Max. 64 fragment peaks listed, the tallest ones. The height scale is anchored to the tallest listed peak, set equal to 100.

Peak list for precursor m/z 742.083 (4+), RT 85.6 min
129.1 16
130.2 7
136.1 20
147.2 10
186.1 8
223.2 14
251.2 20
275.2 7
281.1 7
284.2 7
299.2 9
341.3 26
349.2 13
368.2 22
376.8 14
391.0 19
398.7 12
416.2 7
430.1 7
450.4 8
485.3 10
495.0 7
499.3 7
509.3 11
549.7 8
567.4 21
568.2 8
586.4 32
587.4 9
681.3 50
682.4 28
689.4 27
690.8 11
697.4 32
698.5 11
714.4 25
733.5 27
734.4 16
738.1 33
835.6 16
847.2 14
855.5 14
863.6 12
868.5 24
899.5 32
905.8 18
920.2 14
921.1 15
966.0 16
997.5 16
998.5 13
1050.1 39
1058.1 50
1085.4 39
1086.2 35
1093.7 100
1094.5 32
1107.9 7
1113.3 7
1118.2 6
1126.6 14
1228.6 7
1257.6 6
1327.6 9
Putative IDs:
  HIMGQNVADYM[Oxidation]RYLMEEDEDAYKK [60%]
  HIMGQNVADYMRYLM[Oxidation]EEDEDAYKK [35%]
From protein: Large ribosomal subunit protein uL18 (RPL5, P46777) | Protein positions: 198-221 | Protein's organism: Homo sapiens
Assignments (top candidate):
147.2,y1
275.2,y2
509.3,y4
868.5,y7
997.5,y8
499.3,y8^2
1126.6,y9
1257.6,y10
1058.1,y16^2
1093.7,y17^2
905.8,y22^3
251.2,b2
567.4,b5
284.2,b5^2
681.3,b6
341.3,b6^2
391.0,b7^2
129.1,y1-H2O
223.2,a2
136.1,immonium Y
568.2,b5 iso1
682.4,b6 iso1

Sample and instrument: The sample derives from Homo sapiens. Interactome study of the invadopodia scaffold protein TKS5 (SH3PXD2A) in MDA-MB-231 breast cancer cells plated for 90 min on fibrillar type I collagen. Anti-GFP immunoprecipitates from cells stably expressing TKS5-GFP were compared with those from parental cells not expressing TKS5-GFP, in biological triplicate. NP-40 lysis, pre-clearing, GFP-Trap nanobody pull-down, on-bead trypsin/LysC digestion, C18 StageTip desalting; nanoLC (50 cm C18, 100 min gradient) on Orbitrap Fusion, Orbitrap MS1 at 120,000, HCD MS2 in ion trap. Experimental condition: strain: MDA-MB-231; material: cell lysate; treatment: plated on fibrillar type I collagen; time: 90 min on collagen; extract: anti-GFP immunoprecipitation (GFP-Trap), on-bead digest. The protease used was trypsin. Mass spectrometer Orbitrap Fusion, fragmentation HCD. Fragment tolerance: 0.5 m/z.